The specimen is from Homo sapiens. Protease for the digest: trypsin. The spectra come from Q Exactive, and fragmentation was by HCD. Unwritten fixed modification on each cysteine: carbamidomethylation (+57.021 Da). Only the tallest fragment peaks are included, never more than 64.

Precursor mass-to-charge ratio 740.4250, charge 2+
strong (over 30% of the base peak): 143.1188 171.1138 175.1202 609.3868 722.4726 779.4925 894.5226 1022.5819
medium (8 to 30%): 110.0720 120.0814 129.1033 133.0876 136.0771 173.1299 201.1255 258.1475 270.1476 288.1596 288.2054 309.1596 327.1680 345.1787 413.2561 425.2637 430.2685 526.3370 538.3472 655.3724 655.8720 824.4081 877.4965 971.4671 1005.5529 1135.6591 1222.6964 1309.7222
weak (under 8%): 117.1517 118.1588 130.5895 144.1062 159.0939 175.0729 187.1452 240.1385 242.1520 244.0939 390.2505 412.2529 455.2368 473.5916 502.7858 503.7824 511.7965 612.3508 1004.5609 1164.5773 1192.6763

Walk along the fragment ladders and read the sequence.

Given a precursor m/z of 740.4250 and a charge of 2+, the neutral mass equals 1478.835 Da.

y-ion series, C-terminus onward, starting at 19.018 (water plus a proton):
y1 175.1202: +156.1024 = R
y2 288.2054: +113.0852 = L/I
y3 425.2637: +137.0583 = H
y4 538.3472: +113.0835 = L/I
y5 609.3868: +71.0396 = A
y6 722.4726: +113.0858 = L/I
y7 779.4925: +57.0199 = G
y8 894.5226: +115.0301 = D
y9 1022.5819: +128.0593 = Q
y10 1135.6591: +113.0772 = L/I
y11 1222.6964: +87.0373 = S
y12 1309.7222: +87.0258 = S
End of the y ladder to MH+: 170.12 = a gap, perhaps A + V, or G + L/I

b-ion ladder, read starting at the N-terminus, from a single proton (1.007):
b2 171.1138: +170.1065 = a gap, perhaps A + V, or G + L/I
b3 258.1475: +87.0337 = S
b4 345.1787: +87.0312 = S

These steps get as far as [170.1065]SSLQDGLALHLR, leaving the gaps open. L stands for leucine or isoleucine, which have the same mass.

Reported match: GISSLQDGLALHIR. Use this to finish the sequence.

170.1065 = GI (calculated 170.106)
Calculated mass 1478.821 Da; observed 1478.835 Da.

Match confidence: 99%
Ions assigned: {"H immonium": 110.0720, "a2": 143.1188, "b2": 171.1138, "int(IS-CO)": 173.1299, "int(SS)": 175.0729, "y1": 175.1202, "int(IS)": 201.1255, "b3-H2O": 240.1385, "int(LQ)": 242.1520, "int(QD)": 244.0939, "b3": 258.1475, "int(ISS-H2O)": 270.1476, "int(ISS)": 288.1596, "y2": 288.2054, "b4-H2O": 327.1680, "b4": 345.1787, "y7(2+)": 390.2505, "y3": 425.2637, "y9-H2O(2+)": 502.7858, "y9(2+)": 511.7965, "y4": 538.3472, "y5": 609.3868, "y12(2+)": 655.3724, "y12(2+) M+1": 655.8720, "y6": 722.4726, "y7": 779.4925, "y8-NH3": 877.4965, "y8": 894.5226, "y9-H2O": 1004.5609, "y9-NH3": 1005.5529, "y9": 1022.5819, "y10": 1135.6591, "y11": 1222.6964, "y12": 1309.7222}